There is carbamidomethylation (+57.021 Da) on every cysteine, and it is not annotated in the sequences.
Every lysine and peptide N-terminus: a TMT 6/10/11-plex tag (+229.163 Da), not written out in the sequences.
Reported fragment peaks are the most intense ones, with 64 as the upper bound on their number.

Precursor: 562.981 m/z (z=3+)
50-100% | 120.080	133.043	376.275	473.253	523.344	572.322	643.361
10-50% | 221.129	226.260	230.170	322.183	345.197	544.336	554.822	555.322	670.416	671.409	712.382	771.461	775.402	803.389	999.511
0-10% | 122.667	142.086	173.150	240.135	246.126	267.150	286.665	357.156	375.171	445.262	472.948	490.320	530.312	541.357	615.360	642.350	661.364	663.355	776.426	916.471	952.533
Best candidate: DQVACLTFFK
Certainty: 99%
Intensity explained: 74%; Protein: CUB domain-containing protein 1 (CDCP1, Q9H5V8); Species: Homo sapiens; Precursor neutral mass: 1685.921 Da; Residues the ladder does not order: none
Peak labels: 120.080: imm. F; 133.043: imm. C(cam); 230.170: cleaved tag; 345.197: b1; 357.156: internal-CLT-H2O; 375.171: internal-CLT; 376.275: y1; 445.262: a2; 473.253: b2; 523.344: y2; 544.336: a3; 572.322: b3; 643.361: b4; 663.355: y9-NH3++; 670.416: y3; 771.461: y4; 803.389: b5; 916.471: b6; 999.511: b7-H2O

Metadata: This sample is of Homo sapiens origin. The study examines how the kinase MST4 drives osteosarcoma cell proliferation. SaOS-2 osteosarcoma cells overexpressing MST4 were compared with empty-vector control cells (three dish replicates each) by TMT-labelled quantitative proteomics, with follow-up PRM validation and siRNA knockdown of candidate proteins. Protein digestion was performed with trypsin. Fragmentation was carried out by HCD, with Orbitrap Fusion as the instrument.